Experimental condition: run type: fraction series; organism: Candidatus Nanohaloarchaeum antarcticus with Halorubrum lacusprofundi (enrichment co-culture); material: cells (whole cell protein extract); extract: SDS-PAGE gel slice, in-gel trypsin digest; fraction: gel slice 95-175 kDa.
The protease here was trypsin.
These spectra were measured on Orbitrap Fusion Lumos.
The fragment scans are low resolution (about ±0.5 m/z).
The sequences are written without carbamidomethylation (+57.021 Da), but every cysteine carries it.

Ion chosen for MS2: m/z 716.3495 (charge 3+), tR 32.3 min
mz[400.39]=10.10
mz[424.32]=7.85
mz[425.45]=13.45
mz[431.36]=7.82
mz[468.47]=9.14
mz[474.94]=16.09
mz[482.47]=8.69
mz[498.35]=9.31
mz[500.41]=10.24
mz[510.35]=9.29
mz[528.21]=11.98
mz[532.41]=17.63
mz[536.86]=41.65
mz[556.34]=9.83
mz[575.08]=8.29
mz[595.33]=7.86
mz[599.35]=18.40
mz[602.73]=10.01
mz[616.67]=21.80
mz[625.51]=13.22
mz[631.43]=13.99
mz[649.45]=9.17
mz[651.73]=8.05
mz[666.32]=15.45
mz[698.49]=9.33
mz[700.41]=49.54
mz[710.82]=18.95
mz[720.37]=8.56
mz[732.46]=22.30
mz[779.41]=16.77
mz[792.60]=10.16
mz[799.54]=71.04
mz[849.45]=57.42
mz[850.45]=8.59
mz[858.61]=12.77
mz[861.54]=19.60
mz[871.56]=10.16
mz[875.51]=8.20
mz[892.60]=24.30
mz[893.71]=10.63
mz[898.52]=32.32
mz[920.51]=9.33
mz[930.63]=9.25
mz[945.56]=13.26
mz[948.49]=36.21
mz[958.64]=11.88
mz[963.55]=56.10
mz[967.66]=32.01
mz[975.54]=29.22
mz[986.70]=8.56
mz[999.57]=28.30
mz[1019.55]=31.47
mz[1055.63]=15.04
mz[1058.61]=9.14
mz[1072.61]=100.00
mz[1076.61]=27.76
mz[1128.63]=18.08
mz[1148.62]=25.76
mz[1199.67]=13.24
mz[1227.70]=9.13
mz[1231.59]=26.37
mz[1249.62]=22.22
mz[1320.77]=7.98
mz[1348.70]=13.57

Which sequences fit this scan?
TDREFAEVAETVVTTHADR
Posterior probability: 0.99

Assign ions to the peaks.
| m/z | ion |
|---|---|
| 498.35 | y4 |
| 599.35 | y5 |
| 700.41 | y6 |
| 799.54 | y7 |
| 400.39 | y7^2+ |
| 898.52 | y8 |
| 999.57 | y9 |
| 1128.63 | y10 |
| 1199.67 | y11 |
| 649.45 | b5 |
| 720.37 | b6 |
| 849.45 | b7 |
| 425.45 | b7^2+ |
| 948.49 | b8 |
| 474.94 | b8^2+ |
| 1019.55 | b9 |
| 510.35 | b9^2+ |
| 1148.62 | b10 |
| 575.08 | b10^2+ |
| 1249.62 | b11 |
| 625.51 | b11^2+ |
| 1348.70 | b12 |
| 631.43 | b5-H2O |
| 1231.59 | b11-H2O |
| 1320.77 | a12 |
| 500.41 | y9^2+ or y14^3+ |
| 920.51 | a8 or b17-H2O^2+ |
| 850.45 | b7 isotope |

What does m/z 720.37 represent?
At m/z 720.37 the ion is b6, which denotes the first 6 residues (TDREFA), charge 1+.

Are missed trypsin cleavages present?
After R3; 1 in total.

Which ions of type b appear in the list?
b5, b6, b7, b8, b9, b10, b11 and b12.

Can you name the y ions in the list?
y4, y5, y6, y7, y8, y9, y10 and y11.